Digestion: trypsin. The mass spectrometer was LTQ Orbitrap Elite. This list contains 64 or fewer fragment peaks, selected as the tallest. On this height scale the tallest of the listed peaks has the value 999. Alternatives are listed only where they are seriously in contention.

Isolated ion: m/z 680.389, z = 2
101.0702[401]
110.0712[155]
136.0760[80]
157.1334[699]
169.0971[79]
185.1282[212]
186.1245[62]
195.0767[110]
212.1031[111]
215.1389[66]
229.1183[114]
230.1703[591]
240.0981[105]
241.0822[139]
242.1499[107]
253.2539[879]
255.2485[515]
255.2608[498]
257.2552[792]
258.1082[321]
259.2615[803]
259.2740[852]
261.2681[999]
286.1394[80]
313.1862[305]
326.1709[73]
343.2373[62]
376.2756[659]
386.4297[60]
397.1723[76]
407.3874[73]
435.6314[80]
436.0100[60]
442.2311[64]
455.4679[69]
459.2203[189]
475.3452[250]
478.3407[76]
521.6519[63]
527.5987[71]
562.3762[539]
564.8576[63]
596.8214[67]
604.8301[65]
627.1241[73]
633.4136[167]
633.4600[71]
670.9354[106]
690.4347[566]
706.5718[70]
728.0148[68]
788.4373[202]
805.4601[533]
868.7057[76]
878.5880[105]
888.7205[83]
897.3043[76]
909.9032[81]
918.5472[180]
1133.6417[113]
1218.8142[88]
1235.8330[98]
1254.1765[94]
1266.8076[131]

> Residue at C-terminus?
Lysine, K.

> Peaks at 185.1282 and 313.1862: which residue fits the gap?
Delta = 128.0580; match: glutamine (Q) (residue mass 128.0586).

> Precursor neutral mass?
It comes to 1358.763 Da, via (m/z − 1.00728) × 2.

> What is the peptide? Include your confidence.
AIQELDGASVK(tmt) [very strong, 99%]

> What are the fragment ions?
101.0702 imm Q; 157.1334 a2; 185.1282 b2; 230.1703 cleaved tag; 286.1394 internal LDG; 313.1862 b3; 376.2756 y1; 442.2311 b4; 475.3452 y2; 562.3762 y3; 633.4136 y4; 690.4347 y5; 788.4373 y6-NH3; 805.4601 y6; 918.5472 y7

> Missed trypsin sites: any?
None present.